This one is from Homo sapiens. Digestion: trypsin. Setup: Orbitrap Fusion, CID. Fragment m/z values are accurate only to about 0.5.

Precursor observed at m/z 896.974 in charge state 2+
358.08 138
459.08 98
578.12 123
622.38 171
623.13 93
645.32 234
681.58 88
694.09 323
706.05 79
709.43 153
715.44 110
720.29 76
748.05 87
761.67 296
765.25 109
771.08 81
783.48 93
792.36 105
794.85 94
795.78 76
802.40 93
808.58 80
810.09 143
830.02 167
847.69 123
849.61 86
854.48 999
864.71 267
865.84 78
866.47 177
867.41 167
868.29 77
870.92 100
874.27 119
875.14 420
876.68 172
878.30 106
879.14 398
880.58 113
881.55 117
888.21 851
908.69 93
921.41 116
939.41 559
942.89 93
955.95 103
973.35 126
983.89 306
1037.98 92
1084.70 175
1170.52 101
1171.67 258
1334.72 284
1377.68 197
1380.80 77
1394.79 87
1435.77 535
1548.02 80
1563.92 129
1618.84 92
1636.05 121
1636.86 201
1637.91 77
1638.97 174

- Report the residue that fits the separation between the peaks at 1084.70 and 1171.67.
  Spacing 86.97 -> serine (S), residue mass 87.03.

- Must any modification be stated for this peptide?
  Yes - a TMT 6/10/11-plex tag on the N-terminus and acetylation on K11.

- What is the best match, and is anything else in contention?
  [TMT6plex]-QTYSTEPNNLK[Acetyl]AR
Chance of being right: 99%
Other possibilities: n/a

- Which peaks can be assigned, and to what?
  854.48 -> y7 | 888.21 -> precursor-H2O 2+ | 939.41 -> b6 | 1435.77 -> y12 | 1334.72 -> y11 | 1171.67 -> y10 | 1377.68 -> b10 | 1084.70 -> y9 | 622.38 -> b3 | 709.43 -> b4 | 810.09 -> b12 2+ | 921.41 -> b6-H2O | 792.36 -> b5-H2O | 1618.84 -> b12